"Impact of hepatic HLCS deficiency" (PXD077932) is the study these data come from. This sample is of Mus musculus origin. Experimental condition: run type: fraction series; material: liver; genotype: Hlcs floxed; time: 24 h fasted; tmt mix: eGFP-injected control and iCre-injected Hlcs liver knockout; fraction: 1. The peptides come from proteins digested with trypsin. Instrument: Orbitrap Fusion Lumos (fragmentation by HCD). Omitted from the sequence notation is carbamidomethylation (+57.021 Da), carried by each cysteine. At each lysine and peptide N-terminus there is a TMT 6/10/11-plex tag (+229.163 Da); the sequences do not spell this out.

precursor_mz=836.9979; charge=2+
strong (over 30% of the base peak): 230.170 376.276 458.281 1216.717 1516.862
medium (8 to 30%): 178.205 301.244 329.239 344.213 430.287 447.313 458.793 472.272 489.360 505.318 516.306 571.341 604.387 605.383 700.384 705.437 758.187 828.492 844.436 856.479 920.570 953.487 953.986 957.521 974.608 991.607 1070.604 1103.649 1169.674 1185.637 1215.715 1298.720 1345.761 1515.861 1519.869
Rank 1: VEPQATISEIK
Estimated probability: 99%
Alternatives: none
Mods: only the fixed ones; Cleavages seen: 5 of 10; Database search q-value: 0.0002; Organism: Mus musculus; Precursor neutral mass: 1671.981 Da; Order not fixed by the main ion series: P3-I7, S8-E9
Peak annotations:
  230.170 intact tag
  301.244 a1
  329.239 b1
  376.276 y1
  430.287 a2
  458.281 b2
  489.360 y2
  705.437 y4
  828.492 p-17(2+)
  1215.715 y9